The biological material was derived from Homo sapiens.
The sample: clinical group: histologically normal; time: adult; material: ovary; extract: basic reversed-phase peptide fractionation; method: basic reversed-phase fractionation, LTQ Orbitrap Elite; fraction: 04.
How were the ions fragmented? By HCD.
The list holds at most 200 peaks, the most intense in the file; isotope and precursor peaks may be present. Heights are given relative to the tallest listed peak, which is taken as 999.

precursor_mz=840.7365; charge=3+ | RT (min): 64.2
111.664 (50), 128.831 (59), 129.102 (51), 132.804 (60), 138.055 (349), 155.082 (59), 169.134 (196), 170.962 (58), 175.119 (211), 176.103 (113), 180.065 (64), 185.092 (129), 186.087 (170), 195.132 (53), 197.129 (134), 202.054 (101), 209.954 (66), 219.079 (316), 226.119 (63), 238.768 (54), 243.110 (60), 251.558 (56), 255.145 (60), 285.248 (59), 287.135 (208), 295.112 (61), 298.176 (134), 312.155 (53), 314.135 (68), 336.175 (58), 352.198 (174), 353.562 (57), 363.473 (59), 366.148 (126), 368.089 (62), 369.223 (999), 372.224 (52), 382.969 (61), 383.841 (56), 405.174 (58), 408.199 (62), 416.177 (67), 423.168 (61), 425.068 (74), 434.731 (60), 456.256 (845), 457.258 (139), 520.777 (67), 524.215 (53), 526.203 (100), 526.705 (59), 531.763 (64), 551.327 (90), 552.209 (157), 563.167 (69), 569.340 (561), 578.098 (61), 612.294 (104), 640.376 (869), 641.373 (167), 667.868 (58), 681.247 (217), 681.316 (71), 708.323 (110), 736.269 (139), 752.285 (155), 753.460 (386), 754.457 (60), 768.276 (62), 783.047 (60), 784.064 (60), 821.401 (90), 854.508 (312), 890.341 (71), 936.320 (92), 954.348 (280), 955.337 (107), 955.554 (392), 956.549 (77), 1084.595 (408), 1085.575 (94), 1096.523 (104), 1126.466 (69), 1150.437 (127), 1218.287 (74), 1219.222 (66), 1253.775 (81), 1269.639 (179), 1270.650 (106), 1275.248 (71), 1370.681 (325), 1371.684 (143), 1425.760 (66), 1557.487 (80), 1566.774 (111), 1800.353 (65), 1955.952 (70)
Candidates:
1. AM(ox)FGEEASDPVTGQETTLALSPPR: 99%
Mods: oxidation on M2; Error: +1.1 ppm; Matched intensity: 60%; Protein: Collagen alpha-1(XIV) chain (COL14A1, Q05707); Taxon: Homo sapiens; Neutral mass: 2519.188 Da
Fragment assignments: 175.119: y1, 369.223: y3, 456.256: y4, 569.340: y5, 640.376: y6, 753.460: y7, 854.508: y8, 955.554: y9, 1084.595: y10, 219.079: b2, 366.148: b3, 423.168: b4, 552.209: b5, 681.247: b6, 752.285: b7, 954.348: b9, 255.145: y2-NH3, 352.198: y3-NH3, 551.327: y5-H2O, 155.082: b2-CH4SO, 524.215: a5, 169.134: PV-CO internal, 185.092: SP internal, 186.087: GQ internal, 197.129: PV internal, 287.135: TGQ internal, 295.112: M(ox)F internal, 298.176: PVT internal, 312.155: DPV internal, 416.177: TGQE internal, 612.294: PVTGQE internal, 457.258: y4+i, 754.457: y7+i